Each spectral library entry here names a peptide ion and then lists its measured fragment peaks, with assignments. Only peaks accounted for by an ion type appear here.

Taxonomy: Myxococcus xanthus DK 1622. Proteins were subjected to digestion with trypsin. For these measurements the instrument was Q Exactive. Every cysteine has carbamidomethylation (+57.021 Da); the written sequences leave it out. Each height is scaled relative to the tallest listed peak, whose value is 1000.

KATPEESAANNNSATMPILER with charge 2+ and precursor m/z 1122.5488
> [175.119, 465] (y1)
> [200.139, 133] (b2)
> [227.103, 81] (internal PE)
> [301.185, 452] (b3)
> [304.161, 73] (y2)
> [356.145, 243] (internal PEE)
> [417.248, 146] (y3)
> [527.283, 88] (b5)
> [627.381, 1000] (y5)
> [743.349, 85] (b7)
> [758.425, 122] (y6)
> [859.467, 143] (y7)
> [885.431, 93] (b9)
> [930.504, 112] (y8)
> [972.457, 267] (y18++)
> [1017.538, 150] (y9)
> [1113.540, 341] (precursor-H2O++)
> [1114.038, 814] (precursor-NH3++)
> [1114.555, 430] (y10-NH3)
> [1131.583, 249] (y10)
> [1245.629, 147] (y11)
> [1359.661, 431] (y12)
> [1430.710, 414] (y13)
> [1501.751, 254] (y14)
> [1588.758, 437] (y15)
> [1617.707, 124] (b16)
> [1717.798, 227] (y16)
> [1943.913, 572] (y18)
Posterior probability: 0.99

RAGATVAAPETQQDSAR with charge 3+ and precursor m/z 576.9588
> [141.102, 37] (internal AP-CO)
> [158.092, 62] (y1-NH3)
> [169.097, 48] (internal AP)
> [173.092, 36] (internal AT)
> [175.119, 499] (y1)
> [199.108, 309] (internal PE-CO)
> [227.103, 306] (internal PE)
> [229.130, 52] (b5++)
> [246.156, 1000] (y2)
> [269.659, 38] (b6-H2O++)
> [314.181, 46] (b7++)
> [328.150, 56] (internal PET)
> [333.188, 259] (y3)
> [439.241, 43] (b5-H2O)
> [448.217, 173] (y4)
> [457.251, 167] (b5)
> [507.236, 179] (y9-H2O++)
> [516.241, 321] (y9++)
> [556.320, 476] (b6)
> [559.250, 72] (y5-NH3)
> [599.362, 188] (a7)
> [627.358, 576] (b7)
> [670.399, 553] (a8)
> [698.394, 872] (b8)
> [704.331, 141] (y6)
> [805.380, 506] (y7)
> [916.408, 51] (y8-H2O)
> [934.424, 212] (y8)
> [1014.447, 66] (y9-NH3)
> [1031.474, 554] (y9)
Posterior probability: 0.99